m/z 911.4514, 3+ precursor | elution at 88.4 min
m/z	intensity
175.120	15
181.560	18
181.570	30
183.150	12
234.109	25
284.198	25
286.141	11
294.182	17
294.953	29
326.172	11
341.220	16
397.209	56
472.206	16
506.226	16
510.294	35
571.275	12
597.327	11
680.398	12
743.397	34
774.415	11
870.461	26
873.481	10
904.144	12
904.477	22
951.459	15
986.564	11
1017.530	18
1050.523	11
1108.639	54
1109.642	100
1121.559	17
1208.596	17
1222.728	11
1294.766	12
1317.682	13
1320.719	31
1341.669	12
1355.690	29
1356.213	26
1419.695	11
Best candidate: ADVDAVWAGWGHASENPLLPEK(+42.01)LSQ (confidence 60%)
Precursor neutral mass: 2731.332 Da
Annotation: 234.109 -> y2; 286.141 -> b3; 472.206 -> b5; 571.275 -> b6; 743.397 -> y6

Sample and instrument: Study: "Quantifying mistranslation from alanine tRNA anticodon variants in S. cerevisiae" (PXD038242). The biological source of the sample is Saccharomyces cerevisiae. The sample: material: cells; medium: medium lacking leucine and uracil. The peptides come from proteins digested with trypsin. MS instrument: Orbitrap Eclipse | fragmentation: HCD.